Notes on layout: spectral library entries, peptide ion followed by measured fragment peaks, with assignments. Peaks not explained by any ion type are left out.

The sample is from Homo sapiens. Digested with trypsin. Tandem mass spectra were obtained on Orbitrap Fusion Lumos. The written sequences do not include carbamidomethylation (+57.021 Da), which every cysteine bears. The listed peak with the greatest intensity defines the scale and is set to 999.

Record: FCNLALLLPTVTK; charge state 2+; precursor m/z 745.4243
[129.102, 115] y1-H2O
[228.134, 132] NL internal
[308.107, 552] b2
[388.163, 192] CNL internal
[422.149, 152] b3
[535.239, 148] b4
[545.329, 999] y5
[658.408, 342] y6
[771.494, 383] y7
[884.585, 489] y8
[955.617, 626] y9
[1182.752, 217] y11
Reliability: 99%

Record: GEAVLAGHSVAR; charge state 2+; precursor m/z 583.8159
[110.071, 899] H immonium
[175.120, 241] y1
[187.071, 229] b2
[258.108, 726] b3
[329.182, 179] a4
[357.177, 278] b4
[405.732, 251] y8(2+)
[569.316, 164] y5
[626.336, 602] y6
[697.377, 946] y7
[810.462, 999] y8
Reliability: 99%